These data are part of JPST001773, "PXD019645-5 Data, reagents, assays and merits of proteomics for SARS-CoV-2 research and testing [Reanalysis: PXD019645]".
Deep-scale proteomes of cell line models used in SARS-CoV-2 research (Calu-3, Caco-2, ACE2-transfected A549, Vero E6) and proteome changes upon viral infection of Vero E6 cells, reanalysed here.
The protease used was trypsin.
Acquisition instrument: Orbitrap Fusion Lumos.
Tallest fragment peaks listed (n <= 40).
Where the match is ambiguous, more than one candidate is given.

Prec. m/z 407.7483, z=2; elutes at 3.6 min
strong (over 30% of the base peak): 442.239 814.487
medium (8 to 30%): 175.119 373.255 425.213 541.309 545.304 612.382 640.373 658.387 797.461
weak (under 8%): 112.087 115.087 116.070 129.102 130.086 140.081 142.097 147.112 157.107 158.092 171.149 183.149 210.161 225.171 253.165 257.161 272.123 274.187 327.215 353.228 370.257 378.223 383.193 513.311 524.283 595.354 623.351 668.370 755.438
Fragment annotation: 112.087 -> immonium R-NH3, 157.107 -> y1-H2O, 158.092 -> y1-NH3, 175.119 -> y1, 253.165 -> b2-NH3, 257.161 -> y2-NH3, 272.123 -> internal GDV, 274.187 -> y2, 327.215 -> b3, 373.255 -> y3, 425.213 -> b4-NH3, 442.239 -> b4, 513.311 -> a5, 524.283 -> b5-NH3, 541.309 -> b5, 545.304 -> y5, 612.382 -> a6, 623.351 -> b6-NH3, 640.373 -> b6, 658.387 -> y6, 814.487 -> p
First choice: RLGDVVR
Assignment confidence: 80%
Other contenders: RIGDVVR (20%)
The sequence fits with Ile and with Leu.
Neutral mass: 813.482 Da